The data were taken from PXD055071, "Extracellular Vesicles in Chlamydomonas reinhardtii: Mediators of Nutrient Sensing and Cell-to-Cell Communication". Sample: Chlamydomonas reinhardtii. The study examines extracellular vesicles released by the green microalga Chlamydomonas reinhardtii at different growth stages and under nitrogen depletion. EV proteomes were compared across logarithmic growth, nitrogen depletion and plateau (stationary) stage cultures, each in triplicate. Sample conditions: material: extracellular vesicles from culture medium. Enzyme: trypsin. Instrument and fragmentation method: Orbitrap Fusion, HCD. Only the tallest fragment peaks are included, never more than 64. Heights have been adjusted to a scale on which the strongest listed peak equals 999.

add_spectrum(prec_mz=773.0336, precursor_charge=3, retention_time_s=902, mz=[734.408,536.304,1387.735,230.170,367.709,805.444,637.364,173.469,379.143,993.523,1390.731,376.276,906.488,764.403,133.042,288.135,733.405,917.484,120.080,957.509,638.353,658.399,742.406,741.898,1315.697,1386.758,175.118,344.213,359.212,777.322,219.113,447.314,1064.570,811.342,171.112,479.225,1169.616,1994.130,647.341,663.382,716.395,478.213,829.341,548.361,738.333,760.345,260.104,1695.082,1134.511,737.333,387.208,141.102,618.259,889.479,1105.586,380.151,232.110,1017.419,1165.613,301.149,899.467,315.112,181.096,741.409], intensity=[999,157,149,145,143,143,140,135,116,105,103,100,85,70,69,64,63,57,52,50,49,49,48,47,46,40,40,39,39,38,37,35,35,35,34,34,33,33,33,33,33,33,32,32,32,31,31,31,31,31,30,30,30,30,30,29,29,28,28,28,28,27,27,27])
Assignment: FAC(cam)VSATGPTC(cam)TASTAPTC(cam)K(tmt) - confident, 99%
Modifications: carbamidomethylation on C3, carbamidomethylation on C11, carbamidomethylation on C19 and a TMT 6/10/11-plex tag on K20 | Chemical formula: C93[13C]4H158N25[15N]O33S3 | Mass error: +1.7 ppm | Explained intensity: 57% | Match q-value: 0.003 | Species: Chlamydomonas reinhardtii
Peak labels: y4+ at 734.41; y2+ at 536.30; whole tag at 230.17; y4++ at 367.71; y5+ at 805.44; y3+ at 637.36; b3+ at 379.14; y7+ at 993.52; y1+ at 376.28; y6+ at 906.49; Imm-C(cam) at 133.04; Imm-F at 120.08; b2+ at 219.11; y8+ at 1064.57; y4-H2O+ at 716.40; b4+ at 478.21; b7+ at 737.33; internal PTC(cam)TAS at 618.26; y6-NH3+ at 889.48; y9+ at 1165.61